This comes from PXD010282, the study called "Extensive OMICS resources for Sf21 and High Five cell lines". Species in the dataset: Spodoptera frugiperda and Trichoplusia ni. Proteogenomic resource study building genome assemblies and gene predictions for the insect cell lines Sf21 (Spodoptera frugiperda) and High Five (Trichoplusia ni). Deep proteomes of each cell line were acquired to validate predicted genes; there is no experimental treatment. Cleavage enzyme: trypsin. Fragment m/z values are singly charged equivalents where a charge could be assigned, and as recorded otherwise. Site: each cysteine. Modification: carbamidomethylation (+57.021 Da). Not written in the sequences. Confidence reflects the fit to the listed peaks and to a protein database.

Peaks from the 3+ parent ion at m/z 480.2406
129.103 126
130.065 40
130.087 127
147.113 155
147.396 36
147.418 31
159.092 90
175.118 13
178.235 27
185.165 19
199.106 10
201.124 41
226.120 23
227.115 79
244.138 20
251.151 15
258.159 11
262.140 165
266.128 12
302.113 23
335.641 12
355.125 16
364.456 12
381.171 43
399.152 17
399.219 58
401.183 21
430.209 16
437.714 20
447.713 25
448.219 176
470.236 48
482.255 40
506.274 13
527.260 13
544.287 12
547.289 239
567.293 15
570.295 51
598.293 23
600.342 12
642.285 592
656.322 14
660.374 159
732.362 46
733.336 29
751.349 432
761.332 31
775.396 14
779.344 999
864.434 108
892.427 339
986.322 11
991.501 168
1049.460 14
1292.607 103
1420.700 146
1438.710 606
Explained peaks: y1 +K 147.113, y2 +D 262.140, y3 +W 448.219, y4 +V 547.289, y5 +L 660.374, y6^2+ +H 399.219, y10^2+ 598.293, b2 +SR 244.138, b4 +PE 470.236, b5 +G 527.260, b6 +D 642.285, b7 +H 779.344, b8 +L 892.427, b9 +V 991.501, b11 +WD 1292.607, y1-H2O 129.103, y1-NH3 130.087, y3-H2O 430.209, b2-NH3 227.115, b7-H2O 761.332, b7-H2O^2+ 381.171, b8-H2O^2+ 437.714, a7 751.349, a8 864.434, precursor 1438.710, internal HL 251.151, internal WD 302.113, internal PEGD 399.152, internal VWD 401.183, W immonium 159.092
Leading candidate: SRPEGDHLVWDK, very high
Modifications: none
Chemical formula: C63H95N19O20
Explained intensity: 87%
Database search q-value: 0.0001
Stretches of unproven order: S1-R2, P3-E4